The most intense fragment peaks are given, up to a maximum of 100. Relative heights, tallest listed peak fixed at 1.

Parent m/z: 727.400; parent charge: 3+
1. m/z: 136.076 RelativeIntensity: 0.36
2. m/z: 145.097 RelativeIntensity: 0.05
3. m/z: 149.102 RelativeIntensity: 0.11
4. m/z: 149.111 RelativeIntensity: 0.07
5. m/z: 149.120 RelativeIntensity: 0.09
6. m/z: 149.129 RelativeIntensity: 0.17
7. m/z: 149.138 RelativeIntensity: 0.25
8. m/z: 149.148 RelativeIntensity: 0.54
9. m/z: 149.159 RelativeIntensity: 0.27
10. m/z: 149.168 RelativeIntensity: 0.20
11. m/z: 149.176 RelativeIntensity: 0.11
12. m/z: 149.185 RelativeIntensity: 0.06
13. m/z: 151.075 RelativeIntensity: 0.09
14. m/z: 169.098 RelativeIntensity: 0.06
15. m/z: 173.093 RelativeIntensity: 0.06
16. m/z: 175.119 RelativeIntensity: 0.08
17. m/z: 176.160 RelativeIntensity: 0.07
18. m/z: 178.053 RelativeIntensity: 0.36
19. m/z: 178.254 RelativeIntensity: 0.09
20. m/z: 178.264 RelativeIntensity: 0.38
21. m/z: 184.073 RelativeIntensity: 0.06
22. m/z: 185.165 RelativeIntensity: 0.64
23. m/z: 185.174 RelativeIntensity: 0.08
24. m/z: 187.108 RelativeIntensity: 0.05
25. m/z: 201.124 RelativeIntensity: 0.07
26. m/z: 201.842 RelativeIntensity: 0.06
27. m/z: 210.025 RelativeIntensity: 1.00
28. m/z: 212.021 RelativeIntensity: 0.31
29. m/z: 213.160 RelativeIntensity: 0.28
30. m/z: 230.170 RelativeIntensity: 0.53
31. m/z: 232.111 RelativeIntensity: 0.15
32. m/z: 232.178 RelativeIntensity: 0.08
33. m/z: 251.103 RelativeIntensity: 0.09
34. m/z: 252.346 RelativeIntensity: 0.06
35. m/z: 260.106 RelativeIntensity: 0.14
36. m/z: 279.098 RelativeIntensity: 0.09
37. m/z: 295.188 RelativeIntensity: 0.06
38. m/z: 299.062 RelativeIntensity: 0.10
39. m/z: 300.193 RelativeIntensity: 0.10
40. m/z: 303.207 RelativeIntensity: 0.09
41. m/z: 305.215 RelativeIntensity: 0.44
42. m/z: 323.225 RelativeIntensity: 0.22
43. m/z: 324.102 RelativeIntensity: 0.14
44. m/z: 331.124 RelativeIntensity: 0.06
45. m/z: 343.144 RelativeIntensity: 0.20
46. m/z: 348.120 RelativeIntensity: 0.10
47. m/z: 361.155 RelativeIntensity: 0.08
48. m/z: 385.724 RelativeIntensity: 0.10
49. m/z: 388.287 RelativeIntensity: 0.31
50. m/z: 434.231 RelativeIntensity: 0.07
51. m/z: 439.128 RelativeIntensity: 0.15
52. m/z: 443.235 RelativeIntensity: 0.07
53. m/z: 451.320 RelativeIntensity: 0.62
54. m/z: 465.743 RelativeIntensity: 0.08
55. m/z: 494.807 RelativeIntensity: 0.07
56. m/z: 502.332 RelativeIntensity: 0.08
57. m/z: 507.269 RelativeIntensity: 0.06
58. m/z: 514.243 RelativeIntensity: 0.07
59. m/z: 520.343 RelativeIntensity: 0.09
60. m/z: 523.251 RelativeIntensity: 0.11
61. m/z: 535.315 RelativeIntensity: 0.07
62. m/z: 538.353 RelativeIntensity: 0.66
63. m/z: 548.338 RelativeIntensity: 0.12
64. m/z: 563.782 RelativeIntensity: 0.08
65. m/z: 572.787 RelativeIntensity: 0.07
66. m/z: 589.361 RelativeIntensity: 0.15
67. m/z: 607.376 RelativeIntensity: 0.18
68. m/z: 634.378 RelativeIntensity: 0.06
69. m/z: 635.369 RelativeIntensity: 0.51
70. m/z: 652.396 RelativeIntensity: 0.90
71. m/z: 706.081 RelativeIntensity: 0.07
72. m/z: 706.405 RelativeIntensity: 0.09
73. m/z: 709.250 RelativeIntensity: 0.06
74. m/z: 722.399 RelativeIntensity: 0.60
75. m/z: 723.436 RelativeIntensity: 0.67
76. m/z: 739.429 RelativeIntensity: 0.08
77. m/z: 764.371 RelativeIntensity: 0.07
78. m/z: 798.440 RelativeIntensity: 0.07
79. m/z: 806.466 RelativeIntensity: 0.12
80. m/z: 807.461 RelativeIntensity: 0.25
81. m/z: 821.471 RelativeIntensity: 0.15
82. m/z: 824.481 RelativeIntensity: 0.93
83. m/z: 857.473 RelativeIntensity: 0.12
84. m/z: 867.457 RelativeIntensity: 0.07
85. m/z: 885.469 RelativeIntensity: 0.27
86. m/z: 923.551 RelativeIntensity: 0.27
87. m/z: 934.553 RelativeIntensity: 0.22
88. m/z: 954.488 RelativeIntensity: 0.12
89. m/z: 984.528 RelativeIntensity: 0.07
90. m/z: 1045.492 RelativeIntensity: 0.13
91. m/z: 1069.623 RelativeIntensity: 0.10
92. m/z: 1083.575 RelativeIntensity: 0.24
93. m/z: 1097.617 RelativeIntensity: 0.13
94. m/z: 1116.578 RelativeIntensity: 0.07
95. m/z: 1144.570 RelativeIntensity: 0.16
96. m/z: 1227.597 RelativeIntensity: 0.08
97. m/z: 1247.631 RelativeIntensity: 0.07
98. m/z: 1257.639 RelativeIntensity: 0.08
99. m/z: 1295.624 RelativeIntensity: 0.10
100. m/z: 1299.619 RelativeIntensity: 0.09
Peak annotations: 451.320: y1 +K[+304.2071]; 538.353: y2 +S; 652.396: y3 +N; 723.436: y4 +A; 824.481: y5 +T; 923.551: y6 +V; 1083.575: y7 +C[+57.0215]; 984.528: y12^2; 213.160: b2 +IV; 300.193: b3 +S; 934.553: b6 +SK[+304.2071]D; 1097.617: b7 +Y; 1257.639: b8 +C[+57.0215]; 520.343: y2-H2O; 635.369: y3-NH3; 706.405: y4-NH3; 806.466: y5-H2O; 807.461: y5-NH3; 185.165: a2; 1069.623: a7; 343.144: int(C[+57.0215]VT-H2O); 361.155: int(C[+57.0215]VT); 439.128: int(DYC[+57.0215]); 589.361: int(SSK[+304.2071]-H2O); 607.376: int(SSK[+304.2071]); 722.399: int(SSK[+304.2071]D); 136.076: Y immonium; 305.215: whole tag
Leading candidate: IVSSK[+304.2071]DYC[+57.0215]VTANSK[+304.2071]
ID confidence: 99%
Chemical formula: C82[13C]14H160N20[15N]4O30S | Theoretical neutral mass: 2179.1804 Da | Cleavages seen: 10 of 13 | Protein match: L-lactate dehydrogenase A chain (Ldha, P06151) | Position in protein: 77-90 | Organism: Mus musculus | Measured neutral mass: 2179.178 Da | Residues the ladder does not order: I1-V2, S4-D6

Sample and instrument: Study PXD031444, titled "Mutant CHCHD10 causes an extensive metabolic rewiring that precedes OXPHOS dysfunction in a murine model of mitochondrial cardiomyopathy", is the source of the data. Sample from Mus musculus. Sample conditions: material: heart. Protease used: trypsin. Note that the data were acquired on Orbitrap Fusion Lumos with HCD fragmentation.